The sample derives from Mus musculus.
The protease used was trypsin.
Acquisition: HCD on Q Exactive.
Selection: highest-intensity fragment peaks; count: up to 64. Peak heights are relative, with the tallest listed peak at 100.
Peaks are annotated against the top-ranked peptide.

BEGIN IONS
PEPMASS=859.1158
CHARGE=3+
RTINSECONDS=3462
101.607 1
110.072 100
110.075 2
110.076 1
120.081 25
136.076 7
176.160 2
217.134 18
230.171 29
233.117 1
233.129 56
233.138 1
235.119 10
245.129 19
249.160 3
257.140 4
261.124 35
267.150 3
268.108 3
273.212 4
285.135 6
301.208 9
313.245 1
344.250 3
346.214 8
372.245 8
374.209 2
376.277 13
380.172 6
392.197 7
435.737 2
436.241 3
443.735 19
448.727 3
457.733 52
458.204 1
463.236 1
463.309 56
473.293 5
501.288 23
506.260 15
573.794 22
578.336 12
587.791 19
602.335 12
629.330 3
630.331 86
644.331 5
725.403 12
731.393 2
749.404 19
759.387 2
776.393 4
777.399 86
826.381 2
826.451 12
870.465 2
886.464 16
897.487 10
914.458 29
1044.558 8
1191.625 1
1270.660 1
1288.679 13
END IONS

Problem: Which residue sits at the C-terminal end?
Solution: Lysine, i.e. K.

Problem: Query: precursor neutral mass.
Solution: 2574.326 Da [(m/z − 1.00728) × 3].

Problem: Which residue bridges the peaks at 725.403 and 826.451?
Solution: Gap of 101.048 observed, consistent with residue mass 101.048 for threonine (T).

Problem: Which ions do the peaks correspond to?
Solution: 376.277 [y1 +K[TMT6plex]], 463.309 [y2 +S], 578.336 [y3 +D], 725.403 [y4 +F], 826.451 [y5 +T], 897.487 [y6 +A], 1044.558 [y7 +F], 1191.625 [y8 +F], 1288.679 [y9 +P], 301.208 [b1 +[TMT6plex]-A], 372.245 [b2 +A], 501.288 [b3 +E], 630.331 [b4 +E], 777.399 [b5 +F], 914.458 [b6 +H], 457.733 [b6^2], 506.260 [b7^2 +P], 587.791 [b8^2 +Y], 644.331 [b9^2 +I], 1270.660 [y9-18], 759.387 [b5-18], 448.727 [b6-18^2], 273.212 [a1], 344.250 [a2], 473.293 [a3], 602.335 [a4], 749.404 [a5], 886.464 [a6], 217.134 [PF-28 internal], 233.129 [PY-28 internal], 235.119 [HP internal], 245.129 [PF internal], 257.140 [FH-28 internal], 261.124 [PY internal], 285.135 [FH internal], 374.209 [PYI internal], 392.197 [PFF internal], 463.236 [PFFA internal], 110.072 [immonium H], 120.081 [immonium F], 136.076 [immonium Y], 230.171 [intact tag]

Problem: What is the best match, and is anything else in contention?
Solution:
  [TMT6plex]-AAEEFHPYIPFFATFDSK[TMT6plex] (prob. 99%)

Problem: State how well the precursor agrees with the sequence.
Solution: From the calculated m/z, 859.1140, an error of +2.1 ppm follows.

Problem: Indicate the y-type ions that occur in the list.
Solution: y1, y2, y3, y4, y5, y6, y7, y8 and y9.

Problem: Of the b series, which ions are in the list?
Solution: b1, b2, b3, b4, b5, b6, b7, b8 and b9.